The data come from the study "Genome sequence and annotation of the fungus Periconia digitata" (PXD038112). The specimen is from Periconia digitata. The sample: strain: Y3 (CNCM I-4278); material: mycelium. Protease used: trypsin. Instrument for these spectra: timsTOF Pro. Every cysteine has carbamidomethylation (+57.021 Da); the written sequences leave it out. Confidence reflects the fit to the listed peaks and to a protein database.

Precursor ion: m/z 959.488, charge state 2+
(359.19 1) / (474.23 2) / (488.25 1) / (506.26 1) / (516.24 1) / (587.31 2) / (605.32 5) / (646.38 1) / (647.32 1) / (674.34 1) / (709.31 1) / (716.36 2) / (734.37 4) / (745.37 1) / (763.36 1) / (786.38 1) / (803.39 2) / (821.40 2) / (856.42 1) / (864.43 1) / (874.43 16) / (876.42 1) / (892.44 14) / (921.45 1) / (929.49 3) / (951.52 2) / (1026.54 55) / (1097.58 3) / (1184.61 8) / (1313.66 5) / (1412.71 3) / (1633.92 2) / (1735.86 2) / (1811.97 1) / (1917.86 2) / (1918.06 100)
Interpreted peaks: 646.38: y6; 929.49: y9; 1026.54: y10; 1097.58: y11; 1184.61: y12; 1313.66: y13; 1412.71: y14; 359.19: b4; 506.26: b5; 605.32: b6; 734.37: b7; 821.40: b8; 892.44: b9; 488.25: b5-H2O; 587.31: b6-H2O; 716.36: b7-H2O; 803.39: b8-H2O; 874.43: b9-H2O
Sequence: ALSSFVESAPPGELADVTK - 0.90
PTMs: none
Bond coverage: 8 of 18
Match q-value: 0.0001
Protein: F-actin-capping protein subunit alpha (PDIGIT_LOCUS5241, A0A9W4U9P4)
Location: 6-24
Taxon: Periconia digitata
Specificity: one end was not made by the enzyme